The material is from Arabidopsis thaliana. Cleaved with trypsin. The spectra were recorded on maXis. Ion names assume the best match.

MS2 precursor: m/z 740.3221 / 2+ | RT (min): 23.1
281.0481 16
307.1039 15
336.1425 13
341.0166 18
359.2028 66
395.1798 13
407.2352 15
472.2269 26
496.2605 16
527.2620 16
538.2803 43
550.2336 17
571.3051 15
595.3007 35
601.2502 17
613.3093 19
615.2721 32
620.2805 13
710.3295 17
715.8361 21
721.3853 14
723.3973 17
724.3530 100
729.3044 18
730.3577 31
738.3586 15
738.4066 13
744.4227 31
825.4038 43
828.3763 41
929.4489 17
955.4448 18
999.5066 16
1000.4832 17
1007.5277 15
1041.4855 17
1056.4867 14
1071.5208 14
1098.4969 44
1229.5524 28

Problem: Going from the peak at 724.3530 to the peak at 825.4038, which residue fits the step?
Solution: Taking the difference yields 101.0508, in agreement with threonine (T), residue mass 101.0477.

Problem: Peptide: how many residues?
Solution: 13 residues.

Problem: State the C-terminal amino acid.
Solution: Arginine [R].

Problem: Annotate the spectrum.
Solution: y3 359.2028 | y4 496.2605 | y6 724.3530 | y7 825.4038 | y9 1041.4855 | y10 1098.4969 | y11^2+ 615.2721

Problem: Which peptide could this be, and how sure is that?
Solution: YSMGSETPMHPSR - confident

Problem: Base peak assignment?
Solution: That's y6 at m/z 724.3530, in other words the last 6 residues (PMHPSR), charge 1+.

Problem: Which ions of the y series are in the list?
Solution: y3, y4, y6, y7, y9, y10 and y11.

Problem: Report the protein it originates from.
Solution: Putative transcription elongation factor SPT5 homolog 1 (At4g08350, Q9STN3), residues 772 to 784.